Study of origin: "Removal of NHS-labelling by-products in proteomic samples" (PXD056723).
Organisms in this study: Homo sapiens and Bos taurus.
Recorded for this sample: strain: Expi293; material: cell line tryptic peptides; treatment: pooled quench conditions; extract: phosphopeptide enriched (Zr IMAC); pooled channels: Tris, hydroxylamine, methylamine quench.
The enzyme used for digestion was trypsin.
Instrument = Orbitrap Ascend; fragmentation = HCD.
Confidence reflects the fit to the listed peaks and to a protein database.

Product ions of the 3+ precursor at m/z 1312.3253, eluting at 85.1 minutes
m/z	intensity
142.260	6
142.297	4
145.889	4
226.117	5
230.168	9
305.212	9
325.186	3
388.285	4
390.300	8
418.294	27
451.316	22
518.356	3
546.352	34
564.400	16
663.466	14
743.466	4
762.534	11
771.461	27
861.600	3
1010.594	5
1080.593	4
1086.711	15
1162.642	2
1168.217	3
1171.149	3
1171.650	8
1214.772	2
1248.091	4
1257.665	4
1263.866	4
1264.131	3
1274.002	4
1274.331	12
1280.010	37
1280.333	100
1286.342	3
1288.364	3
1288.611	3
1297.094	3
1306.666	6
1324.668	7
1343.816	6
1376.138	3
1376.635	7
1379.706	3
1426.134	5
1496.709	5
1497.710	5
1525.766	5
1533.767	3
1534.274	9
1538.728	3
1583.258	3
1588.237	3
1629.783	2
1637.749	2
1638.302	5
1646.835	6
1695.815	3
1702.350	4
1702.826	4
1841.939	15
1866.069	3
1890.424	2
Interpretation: (tmtpro)-IQPQPPDEDGDHS(ph)DK(tmtpro)EDEQPQVVVLK(tmtpro)
Certainty: 99%
Alternatives: n/a
Mods: a TMTpro tag on the N-terminus, phosphorylation on S13, a TMTpro tag on K15 and a TMTpro tag on K26; Formula: C149[13C]21H272N37[15N]6O60P; Precursor error: -7.1 ppm; Intensity explained: 48%; Source protein: Uncharacterized protein KIAA1143 (KIAA1143, Q96AT1); Position in protein: 38-63; Measured neutral mass: 3933.954 Da; Order taken from the database: P3-Q4, P5-D7, E8-D9, G10-D11, H12-D14, K15-D17, P20-Q21
Annotation: 451.32 -> y1; 564.40 -> y2; 663.47 -> y3; 762.53 -> y4; 861.60 -> y5; 1086.71 -> y7; 1214.77 -> y8; 1343.82 -> y9; 1010.59 -> y12^2; 418.29 -> b1; 546.35 -> b2; 771.46 -> b4; 1080.59 -> b7; 1324.67 -> b9; 1496.71 -> b11; 1171.15 -> y15-98^2; 1533.77 -> y22-98^2; 1376.14 -> b19-98^2; 390.30 -> a1; 518.36 -> a2; 743.47 -> a4; 226.12 -> internal QP; 325.19 -> internal PQV; 305.21 -> whole tag; 1171.65 -> y15-98^2 M+1; 1376.64 -> b19-98^2 M+1; 1497.71 -> b11 M+1; 1534.27 -> y22-98^2 M+1